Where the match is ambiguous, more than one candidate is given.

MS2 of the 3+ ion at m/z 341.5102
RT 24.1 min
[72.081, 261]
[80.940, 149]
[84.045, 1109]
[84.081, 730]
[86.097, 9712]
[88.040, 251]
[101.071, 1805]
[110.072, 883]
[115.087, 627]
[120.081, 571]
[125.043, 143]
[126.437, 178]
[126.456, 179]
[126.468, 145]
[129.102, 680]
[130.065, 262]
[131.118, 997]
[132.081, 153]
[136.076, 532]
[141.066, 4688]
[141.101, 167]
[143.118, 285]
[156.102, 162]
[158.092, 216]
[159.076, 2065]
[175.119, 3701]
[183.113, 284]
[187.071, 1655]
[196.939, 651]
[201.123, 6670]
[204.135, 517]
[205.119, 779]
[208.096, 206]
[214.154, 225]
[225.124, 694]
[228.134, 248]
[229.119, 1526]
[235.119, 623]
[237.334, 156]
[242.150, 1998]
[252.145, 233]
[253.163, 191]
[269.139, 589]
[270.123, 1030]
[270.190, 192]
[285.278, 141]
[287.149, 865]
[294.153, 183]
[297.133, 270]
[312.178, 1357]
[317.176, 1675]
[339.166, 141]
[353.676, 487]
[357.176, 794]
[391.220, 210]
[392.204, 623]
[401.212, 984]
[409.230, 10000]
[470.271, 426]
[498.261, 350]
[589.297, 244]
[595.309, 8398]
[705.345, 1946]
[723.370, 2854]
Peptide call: ADIQWPHR 0.99
Molecular formula: C46H67N15O12
Calculated monoisotopic mass: 1021.5094 Da
Error: -0.6 ppm
Bonds covered: 6 of 7
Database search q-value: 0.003
Protein match: Uncharacterized protein (SMACR_08935, A0A8S8ZPW9)
Protein positions: 469-476
Organism: Sordaria macrospora
Precursor neutral mass: 1021.509 Da
Stretches of unproven order: A1-D2
Ion assignments: 84.045 (Imm-Q-NH3); 86.097 (Imm-L/I); 88.040 (Imm-D); 101.071 (Imm-Q); 110.072 (Imm-H); 158.092 (y1-NH3); 159.076 (a2); 175.119 (y1); 187.071 (b2); 201.123 (DI-CO internal); 205.119 (y3^2); 214.154 (IQ-CO internal); 229.119 (DI internal); 235.119 (PH internal); 242.150 (IQ internal); 312.178 (y2); 353.676 (y5-NH3^2); 357.176 (DIQ internal); 391.220 (y3-H2O); 392.204 (y3-NH3); 409.230 (y3); 595.309 (y4); 723.370 (y5)

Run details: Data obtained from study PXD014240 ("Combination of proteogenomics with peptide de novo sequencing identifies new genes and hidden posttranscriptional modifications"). The origin of the sample is Sordaria macrospora. Experimental condition: strain: R19027 (wild type); genotype: wild type; genome: PRJNA391581; material: mycelium; time: 7 days; medium: BMM liquid medium; method: trypsin digestion, pH 8. The digesting enzyme was trypsin.